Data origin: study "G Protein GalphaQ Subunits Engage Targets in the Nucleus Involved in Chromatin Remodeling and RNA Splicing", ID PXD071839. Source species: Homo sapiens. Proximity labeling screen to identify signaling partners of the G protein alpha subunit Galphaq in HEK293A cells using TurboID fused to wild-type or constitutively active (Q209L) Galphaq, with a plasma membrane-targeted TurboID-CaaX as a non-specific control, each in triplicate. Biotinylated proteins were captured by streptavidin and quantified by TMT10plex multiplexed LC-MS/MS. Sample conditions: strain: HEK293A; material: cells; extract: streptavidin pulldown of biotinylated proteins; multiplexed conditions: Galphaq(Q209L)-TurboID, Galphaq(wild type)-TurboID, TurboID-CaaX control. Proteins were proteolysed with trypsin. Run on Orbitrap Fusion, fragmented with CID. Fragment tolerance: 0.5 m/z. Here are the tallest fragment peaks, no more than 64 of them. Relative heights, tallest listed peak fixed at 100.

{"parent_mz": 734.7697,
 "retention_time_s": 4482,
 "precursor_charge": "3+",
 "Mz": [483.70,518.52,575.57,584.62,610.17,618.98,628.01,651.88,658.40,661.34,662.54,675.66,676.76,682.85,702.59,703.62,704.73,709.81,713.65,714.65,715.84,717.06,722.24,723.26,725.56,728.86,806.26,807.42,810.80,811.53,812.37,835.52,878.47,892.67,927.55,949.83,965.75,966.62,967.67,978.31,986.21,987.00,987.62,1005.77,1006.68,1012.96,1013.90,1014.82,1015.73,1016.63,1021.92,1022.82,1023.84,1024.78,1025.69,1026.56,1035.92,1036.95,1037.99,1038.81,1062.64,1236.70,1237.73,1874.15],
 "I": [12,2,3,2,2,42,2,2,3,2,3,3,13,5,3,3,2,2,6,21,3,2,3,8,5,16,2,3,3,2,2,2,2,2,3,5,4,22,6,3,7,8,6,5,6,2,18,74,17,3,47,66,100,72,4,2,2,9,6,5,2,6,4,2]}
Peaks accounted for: 483.70 (b3²⁺); 618.98 (y8²⁺); 628.01 (b6²⁺); 676.76 (y9²⁺ or b10³⁺); 728.86 (prec-H2O³⁺); 835.52 (y4); 966.62 (b3); 967.67 (b3 M+1); 1005.77 (b10-H2O²⁺); 1014.82 (b10²⁺)
Leading candidate: [TMTpro]-NK[TMTpro]DSNSIIK[TMTpro]DR
Assignment confidence: firm, 99%
PTMs: a TMTpro tag on the N-terminus, a TMTpro tag on K2 and a TMTpro tag on K9; Formula: C76[13C]21H167N21[15N]6O29; Theoretical neutral mass: 2201.2950 Da; Error: -3.5 ppm; Explained intensity: 27%; Cleavages seen: 4 of 10; Source protein: Lymphoid-specific helicase (HELLS, Q9NRZ9); Species: Homo sapiens; Neutral mass: 2201.287 Da; Order not shown by the fragments: N1-D3, S4-S6, I8-D10